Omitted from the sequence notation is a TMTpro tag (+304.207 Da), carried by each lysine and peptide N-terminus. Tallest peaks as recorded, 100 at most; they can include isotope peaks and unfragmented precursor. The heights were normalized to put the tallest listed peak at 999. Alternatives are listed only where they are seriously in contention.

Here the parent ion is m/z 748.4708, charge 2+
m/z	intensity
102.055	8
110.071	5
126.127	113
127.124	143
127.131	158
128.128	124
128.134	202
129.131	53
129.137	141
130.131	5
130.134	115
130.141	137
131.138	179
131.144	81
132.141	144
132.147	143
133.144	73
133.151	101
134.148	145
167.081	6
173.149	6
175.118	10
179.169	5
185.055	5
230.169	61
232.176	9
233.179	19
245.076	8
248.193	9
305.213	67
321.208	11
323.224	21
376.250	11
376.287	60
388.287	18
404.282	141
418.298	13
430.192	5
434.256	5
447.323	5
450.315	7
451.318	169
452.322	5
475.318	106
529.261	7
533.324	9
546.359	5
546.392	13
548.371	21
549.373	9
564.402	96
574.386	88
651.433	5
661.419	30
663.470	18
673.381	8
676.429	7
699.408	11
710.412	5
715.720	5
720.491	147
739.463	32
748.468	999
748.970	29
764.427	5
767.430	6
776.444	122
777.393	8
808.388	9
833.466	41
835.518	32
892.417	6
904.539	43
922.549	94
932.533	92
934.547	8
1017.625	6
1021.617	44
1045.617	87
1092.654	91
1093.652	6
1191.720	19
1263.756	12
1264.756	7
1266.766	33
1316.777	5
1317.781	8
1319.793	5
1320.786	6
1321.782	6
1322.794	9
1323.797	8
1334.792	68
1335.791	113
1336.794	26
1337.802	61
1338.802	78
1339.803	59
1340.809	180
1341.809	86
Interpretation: VAVSDGVIK
Confidence: 99%
Modifications: only the fixed ones; Elemental formula: C55[13C]14H120N12[15N]4O19; Theoretical neutral mass: 1494.9267 Da; Precursor mass error: +0.2 ppm; Backbone bonds with an ion: 8 of 8; Precursor neutral mass: 1494.927 Da; Specificity: one end was not made by the enzyme
Peak assignments: 126.127 [tag reporter]; 127.124 [tag reporter]; 127.131 [tag reporter]; 128.128 [tag reporter]; 128.134 [tag reporter]; 129.131 [tag reporter]; 129.137 [tag reporter]; 130.131 [tag reporter]; 130.134 [tag reporter]; 130.141 [tag reporter]; 131.138 [tag reporter]; 131.144 [tag reporter]; 132.141 [tag reporter]; 132.147 [tag reporter]; 133.144 [tag reporter]; 133.151 [tag reporter]; 134.148 [tag reporter]; 305.213 [whole tag]; 376.287 [a1+]; 404.282 [b1+]; 447.323 [a2+]; 451.318 [y1+]; 452.322 [y1+ isotope]; 475.318 [b2+]; 546.392 [a3+]; 564.402 [y2+]; 574.386 [b3+]; 661.419 [b4+]; 663.470 [y3+]; 720.491 [y4+]; 739.463 [prec-H2O++]; 748.468 [prec++]; 748.970 [prec++ isotope]; 776.444 [b5+]; 833.466 [b6+]; 835.518 [y5+]; 904.539 [y6-H2O+]; 922.549 [y6+]; 932.533 [b7+]; 1017.625 [a8+]; 1021.617 [y7+]; 1045.617 [b8+]; 1092.654 [y8+]; 1093.652 [y8+ isotope]

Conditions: TMT-labelled peptides enriched for phosphopeptides (pS/pT/pY), fractionated, analysed by LC-MS with a 180 min gradient. Experimental condition: fraction: 1. Proteins were subjected to digestion with trypsin. Dissociation method: HCD.